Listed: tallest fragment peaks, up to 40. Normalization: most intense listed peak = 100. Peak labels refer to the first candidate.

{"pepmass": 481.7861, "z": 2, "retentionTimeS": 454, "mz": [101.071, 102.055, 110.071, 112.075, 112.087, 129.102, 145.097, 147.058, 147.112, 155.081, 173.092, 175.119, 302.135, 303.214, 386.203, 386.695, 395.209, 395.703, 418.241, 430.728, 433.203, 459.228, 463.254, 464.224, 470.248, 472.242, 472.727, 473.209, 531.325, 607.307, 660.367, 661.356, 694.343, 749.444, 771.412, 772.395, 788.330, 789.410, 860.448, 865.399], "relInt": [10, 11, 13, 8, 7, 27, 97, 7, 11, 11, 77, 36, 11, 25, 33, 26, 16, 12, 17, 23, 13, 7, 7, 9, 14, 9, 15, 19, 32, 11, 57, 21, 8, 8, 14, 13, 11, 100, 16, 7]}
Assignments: imm. H at 110.071, imm. R-NH3 at 112.087, y1+ at 175.119, y7+ at 749.444, b8-NH3+ at 771.412
Proposed peptides: {"GRHVAPGIR": "high"}
Elemental formula: C41H71N17O10
Theoretical neutral mass: 961.5570 Da
Precursor mass error: +0.7 ppm
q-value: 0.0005
From protein: 3-isopropylmalate dehydratase large subunit (leuC, B2UPW8)
Residues: 364-372

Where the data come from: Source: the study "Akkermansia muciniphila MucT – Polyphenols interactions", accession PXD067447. The biological material was derived from Akkermansia muciniphila ATCC BAA-835. Sample conditions: strain: MucT (ATCC BAA-835); material: cells; medium: basal medium; treatment: vehicle control; time: 12 h. Protein cleavage by trypsin. Spectra were acquired by HCD fragmentation; the instrument was Orbitrap Exploris 480.